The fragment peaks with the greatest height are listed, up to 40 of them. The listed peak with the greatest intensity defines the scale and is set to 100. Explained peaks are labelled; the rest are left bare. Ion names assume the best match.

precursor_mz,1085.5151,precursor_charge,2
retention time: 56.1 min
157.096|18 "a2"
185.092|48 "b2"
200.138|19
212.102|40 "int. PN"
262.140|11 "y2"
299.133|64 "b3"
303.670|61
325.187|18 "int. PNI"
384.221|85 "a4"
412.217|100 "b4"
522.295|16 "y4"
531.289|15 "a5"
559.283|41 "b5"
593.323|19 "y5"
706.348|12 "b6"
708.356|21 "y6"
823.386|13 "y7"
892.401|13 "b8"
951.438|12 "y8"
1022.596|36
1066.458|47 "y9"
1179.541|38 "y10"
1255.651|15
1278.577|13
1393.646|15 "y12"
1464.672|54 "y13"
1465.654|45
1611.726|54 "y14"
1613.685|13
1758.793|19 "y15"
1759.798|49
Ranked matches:
  SPNIFFADVLDQDDAFLDK: 99%
Modified residues: none | Elemental formula: C99H144N22O33 | Monoisotopic mass: 2169.0266 Da | Bond coverage: 15 of 18 | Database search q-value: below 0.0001 | Precursor neutral mass: 2169.016 Da

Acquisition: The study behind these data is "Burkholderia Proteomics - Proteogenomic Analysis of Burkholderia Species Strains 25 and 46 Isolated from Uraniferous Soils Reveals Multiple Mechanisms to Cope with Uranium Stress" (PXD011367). The analysed material came from Burkholderia sp. H5.7(2011). Conditions of this sample: strain: SRS-46; genome: SAMN08567954; material: cells; treatment: uranyl nitrate; dose: 1000 µM uranium; time: 1 day; medium: 4 M medium with 0.04% yeast extract. The proteins had been digested by trypsin. What were the spectra measured on? Q Exactive.